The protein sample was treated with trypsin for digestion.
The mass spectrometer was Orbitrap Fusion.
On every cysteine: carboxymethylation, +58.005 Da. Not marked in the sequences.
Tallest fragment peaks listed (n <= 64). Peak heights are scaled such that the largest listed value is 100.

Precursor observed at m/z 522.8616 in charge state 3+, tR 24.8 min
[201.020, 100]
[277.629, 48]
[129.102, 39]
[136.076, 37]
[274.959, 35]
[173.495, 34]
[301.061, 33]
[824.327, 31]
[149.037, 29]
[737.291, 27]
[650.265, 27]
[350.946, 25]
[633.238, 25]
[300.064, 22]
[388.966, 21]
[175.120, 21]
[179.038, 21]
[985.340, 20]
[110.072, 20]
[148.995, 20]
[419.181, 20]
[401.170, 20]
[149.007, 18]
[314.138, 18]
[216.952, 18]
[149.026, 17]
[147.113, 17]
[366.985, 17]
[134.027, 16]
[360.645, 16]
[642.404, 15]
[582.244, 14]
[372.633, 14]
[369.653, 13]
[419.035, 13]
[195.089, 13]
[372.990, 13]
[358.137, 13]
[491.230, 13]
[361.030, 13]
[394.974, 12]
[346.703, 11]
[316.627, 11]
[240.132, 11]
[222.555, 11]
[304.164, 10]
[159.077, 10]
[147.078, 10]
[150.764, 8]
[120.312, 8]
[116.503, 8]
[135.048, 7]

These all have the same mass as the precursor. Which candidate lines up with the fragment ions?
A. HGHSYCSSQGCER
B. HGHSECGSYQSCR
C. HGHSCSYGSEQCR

Which one? A, HGHSYCSSQGCER. Totals of matched b and y ions: 9 for A, 4 for B and 4 for C.

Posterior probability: 99%
Matched peaks: 175.120: y1, 304.164: y2, 650.265: y5, 737.291: y6, 824.327: y7, 985.340: y8, 195.089: b2, 419.181: b4, 582.244: b5, 633.238: y5-NH3, 316.627: y5-H2O^2+, 314.138: b3-H2O, 401.170: b4-H2O, 110.072: imm. H, 136.076: imm. Y